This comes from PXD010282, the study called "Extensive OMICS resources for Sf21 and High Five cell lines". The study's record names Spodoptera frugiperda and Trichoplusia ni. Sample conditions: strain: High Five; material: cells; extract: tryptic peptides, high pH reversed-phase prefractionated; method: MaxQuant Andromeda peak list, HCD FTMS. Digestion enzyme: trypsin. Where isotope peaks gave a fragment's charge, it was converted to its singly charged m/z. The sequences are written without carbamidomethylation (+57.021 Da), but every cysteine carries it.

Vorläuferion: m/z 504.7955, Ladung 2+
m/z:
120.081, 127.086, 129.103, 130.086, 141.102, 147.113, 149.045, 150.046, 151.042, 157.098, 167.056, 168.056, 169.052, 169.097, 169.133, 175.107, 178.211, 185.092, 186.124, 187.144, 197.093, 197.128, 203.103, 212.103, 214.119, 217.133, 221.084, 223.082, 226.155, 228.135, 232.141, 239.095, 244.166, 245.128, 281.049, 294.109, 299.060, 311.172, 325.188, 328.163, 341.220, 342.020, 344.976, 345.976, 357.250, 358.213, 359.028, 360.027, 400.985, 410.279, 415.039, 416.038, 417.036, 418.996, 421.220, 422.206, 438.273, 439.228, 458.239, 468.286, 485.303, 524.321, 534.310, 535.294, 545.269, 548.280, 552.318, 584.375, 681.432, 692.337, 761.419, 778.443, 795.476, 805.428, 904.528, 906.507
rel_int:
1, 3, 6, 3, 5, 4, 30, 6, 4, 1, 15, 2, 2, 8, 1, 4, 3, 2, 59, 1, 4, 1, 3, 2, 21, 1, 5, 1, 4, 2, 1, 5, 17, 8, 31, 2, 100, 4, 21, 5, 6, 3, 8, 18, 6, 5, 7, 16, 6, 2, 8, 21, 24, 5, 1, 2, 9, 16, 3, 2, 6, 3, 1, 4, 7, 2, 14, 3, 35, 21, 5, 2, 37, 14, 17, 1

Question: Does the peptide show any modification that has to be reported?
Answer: Modifications to report: none.

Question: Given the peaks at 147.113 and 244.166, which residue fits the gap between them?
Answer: The two peaks differ by 97.053; this matches proline (P), residue mass 97.053.

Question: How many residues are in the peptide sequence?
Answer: A total of 9 residues.

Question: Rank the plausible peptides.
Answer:
#1 NVNPVQIPK | 99%

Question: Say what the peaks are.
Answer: 129.103 y1-H2O, 130.086 y1-NH3, 147.113 y1, 186.124 a2, 197.093 b2-NH3, 214.119 b2, 226.155 y2-H2O, 244.166 y2, 311.172 int. VNP, 325.188 int. PVQ, 328.163 b3, 341.220 y6^2, 357.250 y3, 438.273 int. PVQI, 439.228 int. NPVQ, 468.286 y4-NH3, 485.303 y4, 584.375 y5, 681.432 y6, 778.443 y7-NH3, 795.476 y7

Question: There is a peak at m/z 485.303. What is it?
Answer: Ion: y4. m/z: 485.303. Corresponds to the last 4 residues (QIPK), charge 1+.

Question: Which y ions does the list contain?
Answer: y1, y2, y3, y4, y5, y6 and y7.